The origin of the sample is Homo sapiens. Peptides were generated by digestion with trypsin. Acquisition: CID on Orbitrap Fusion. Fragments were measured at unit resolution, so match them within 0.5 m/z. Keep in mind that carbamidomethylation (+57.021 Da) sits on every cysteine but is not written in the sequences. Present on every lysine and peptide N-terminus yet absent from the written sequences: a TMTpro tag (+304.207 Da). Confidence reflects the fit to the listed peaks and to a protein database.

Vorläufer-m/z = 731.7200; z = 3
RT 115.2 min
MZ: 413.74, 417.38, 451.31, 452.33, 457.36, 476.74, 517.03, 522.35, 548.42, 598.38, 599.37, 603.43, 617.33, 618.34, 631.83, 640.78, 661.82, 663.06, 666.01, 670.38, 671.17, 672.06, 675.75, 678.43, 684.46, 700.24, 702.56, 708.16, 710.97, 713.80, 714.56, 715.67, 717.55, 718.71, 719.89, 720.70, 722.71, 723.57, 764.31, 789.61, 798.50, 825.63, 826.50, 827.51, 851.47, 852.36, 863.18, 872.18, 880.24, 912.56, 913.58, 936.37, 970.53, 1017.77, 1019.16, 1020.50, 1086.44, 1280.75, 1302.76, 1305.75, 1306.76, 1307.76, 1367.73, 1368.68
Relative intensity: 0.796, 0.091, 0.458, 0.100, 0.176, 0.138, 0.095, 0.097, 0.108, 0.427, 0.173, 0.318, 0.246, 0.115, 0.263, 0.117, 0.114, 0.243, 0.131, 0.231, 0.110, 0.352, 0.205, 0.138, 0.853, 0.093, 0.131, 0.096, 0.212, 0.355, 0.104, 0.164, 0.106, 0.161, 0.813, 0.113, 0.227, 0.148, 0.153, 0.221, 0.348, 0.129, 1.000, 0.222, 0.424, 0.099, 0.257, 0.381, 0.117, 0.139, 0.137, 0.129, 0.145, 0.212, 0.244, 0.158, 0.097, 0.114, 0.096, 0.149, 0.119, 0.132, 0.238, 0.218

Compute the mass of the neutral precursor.
That works out to 2192.138 Da: (m/z − 1.00728) × 3.

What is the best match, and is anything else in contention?
VQMTSPSSTGSPMFK (99%)

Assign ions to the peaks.
413.74 = y4^2, 451.31 = y1, 452.33 = y1 M+1, 457.36 = y5^2, 598.38 = y2, 599.37 = y2 M+1, 603.43 = b9-H2O^2, 631.83 = b10-H2O^2, 640.78 = b10^2, 672.06 = y10^2, 684.46 = b11^2, 715.67 = y11^2, 789.61 = b13-H2O^2, 798.50 = b13^2, 826.50 = y4, 827.51 = y4 M+1, 851.47 = b5, 852.36 = b5 M+1, 872.18 = b14^2, 970.53 = y6, 1280.75 = b10, 1367.73 = b11, 1368.68 = b11 M+1

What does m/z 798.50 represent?
It is b13^2 at m/z 798.50: the first 13 residues (VQMTSPSSTGSPM), charge 2+.